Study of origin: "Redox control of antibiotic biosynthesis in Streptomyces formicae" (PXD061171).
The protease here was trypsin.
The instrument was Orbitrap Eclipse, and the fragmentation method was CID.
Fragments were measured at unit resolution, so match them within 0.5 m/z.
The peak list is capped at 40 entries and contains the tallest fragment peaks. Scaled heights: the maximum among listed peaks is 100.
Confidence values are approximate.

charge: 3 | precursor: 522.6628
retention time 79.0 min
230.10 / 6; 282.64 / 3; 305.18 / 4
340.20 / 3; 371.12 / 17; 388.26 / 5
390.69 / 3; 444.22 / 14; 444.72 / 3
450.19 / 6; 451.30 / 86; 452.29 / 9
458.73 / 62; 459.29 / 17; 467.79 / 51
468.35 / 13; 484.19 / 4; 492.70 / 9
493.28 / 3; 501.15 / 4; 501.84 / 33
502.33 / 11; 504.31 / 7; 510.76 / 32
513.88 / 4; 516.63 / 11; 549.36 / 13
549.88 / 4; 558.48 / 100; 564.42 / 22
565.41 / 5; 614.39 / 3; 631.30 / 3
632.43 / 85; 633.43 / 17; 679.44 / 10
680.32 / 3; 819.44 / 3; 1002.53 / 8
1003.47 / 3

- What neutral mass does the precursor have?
  M = (m/z − 1.00728) × 3 = 1564.967 Da.

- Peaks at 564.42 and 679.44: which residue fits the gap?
  The gap is 115.02, which matches aspartate (D), residue mass 115.03.

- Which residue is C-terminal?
  Lysine, K.

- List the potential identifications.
  (tmtpro)-ITLPGTDLK(tmtpro)
Conf.: 0.99

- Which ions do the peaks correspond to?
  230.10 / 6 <unknown>; 282.64 / 3 <y2++>; 305.18 / 4 <unknown>
340.20 / 3 <y3++>; 371.12 / 17 <unknown>; 388.26 / 5 <unknown>
390.69 / 3 <y4++>; 444.22 / 14 <b6++>; 444.72 / 3 <unknown>
450.19 / 6 <unknown>; 451.30 / 86 <y1>; 452.29 / 9 <y1 M+1>
458.73 / 62 <y6-H2O++>; 459.29 / 17 <unknown>; 467.79 / 51 <y6++>
468.35 / 13 <unknown>; 484.19 / 4 <unknown>; 492.70 / 9 <b7-H2O++>
493.28 / 3 <unknown>; 501.15 / 4 <unknown>; 501.84 / 33 <b7++>
502.33 / 11 <unknown>; 504.31 / 7 <unknown>; 510.76 / 32 <unknown>
513.88 / 4 <unknown>; 516.63 / 11 <prec-H2O+++>; 549.36 / 13 <b8-H2O++>
549.88 / 4 <unknown>; 558.48 / 100 <b8++>; 564.42 / 22 <y2>
565.41 / 5 <y2 M+1>; 614.39 / 3 <b3-H2O>; 631.30 / 3 <unknown>
632.43 / 85 <b3>; 633.43 / 17 <b3 M+1>; 679.44 / 10 <y3>
680.32 / 3 <y3 M+1>; 819.44 / 3 <unknown>; 1002.53 / 8 <b7>
1003.47 / 3 <b7 M+1>

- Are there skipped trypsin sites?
  None were missed.

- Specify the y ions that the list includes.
  y1, y2, y3, y4 and y6.

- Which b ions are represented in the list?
  b3, b6, b7 and b8.

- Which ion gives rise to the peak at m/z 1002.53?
  Peak m/z 1002.53 -> b7: the first 7 residues (ITLPGTD), charge 1+.